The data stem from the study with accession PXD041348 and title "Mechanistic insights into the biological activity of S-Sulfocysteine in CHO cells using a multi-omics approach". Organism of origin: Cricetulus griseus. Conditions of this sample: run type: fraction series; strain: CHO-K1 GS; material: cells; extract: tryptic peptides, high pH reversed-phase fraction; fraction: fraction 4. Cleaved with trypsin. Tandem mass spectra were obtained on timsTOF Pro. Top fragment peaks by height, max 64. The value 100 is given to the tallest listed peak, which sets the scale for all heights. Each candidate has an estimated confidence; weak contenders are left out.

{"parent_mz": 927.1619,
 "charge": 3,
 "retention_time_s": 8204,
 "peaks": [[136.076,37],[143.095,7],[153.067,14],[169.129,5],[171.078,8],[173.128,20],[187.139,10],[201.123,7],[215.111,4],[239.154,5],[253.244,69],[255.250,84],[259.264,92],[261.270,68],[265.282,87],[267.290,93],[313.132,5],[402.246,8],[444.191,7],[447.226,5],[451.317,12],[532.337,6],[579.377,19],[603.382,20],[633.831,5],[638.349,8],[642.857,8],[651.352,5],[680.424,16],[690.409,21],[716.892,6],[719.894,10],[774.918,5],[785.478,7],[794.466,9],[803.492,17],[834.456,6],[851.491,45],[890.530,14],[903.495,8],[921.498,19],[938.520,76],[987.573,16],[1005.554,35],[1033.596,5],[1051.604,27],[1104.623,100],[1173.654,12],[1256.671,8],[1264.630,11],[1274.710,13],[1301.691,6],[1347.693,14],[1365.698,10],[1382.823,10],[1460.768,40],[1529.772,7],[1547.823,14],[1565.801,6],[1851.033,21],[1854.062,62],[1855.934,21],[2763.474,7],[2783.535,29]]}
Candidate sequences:
* [TMTpro]-NLASLSDVC[Carbamidomethyl]TISYISGNTQK[TMTpro]	99%
Modified residues: a TMTpro tag on the N-terminus, carbamidomethylation on C9 and a TMTpro tag on K20
Molecular formula: C107[13C]14H201N27[15N]4O40S
Theoretical neutral mass: 2778.4719 Da
Intensity explained: 43%
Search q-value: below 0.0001
Protein match: Tudor domain-containing protein 7 (Tdrd7, A0A8C2N1B9)
Residues: 401-420
Order taken from the database: N1-L2
Assigned peaks: 136.076 = immonium Y; 173.128 = int SL-CO; 201.123 = int SL; 451.317 = y1; 532.337 = b2; 579.377 = y2; 603.382 = b3; 651.352 = y9++; 680.424 = y3; 690.409 = b4; 785.478 = b5-H2O; 794.466 = y4; 803.492 = b5; 834.456 = y5-NH3; 851.491 = y5; 890.530 = b6; 921.498 = precursor-NH3+++; 938.520 = y6; 1005.554 = b7; 1033.596 = y7-H2O; 1051.604 = y7; 1104.623 = b8; 1264.630 = b9; 1301.691 = y9; 1347.693 = b10-H2O; 1365.698 = b10; 1460.768 = b11-H2O; 1547.823 = b12-H2O; 1565.801 = b12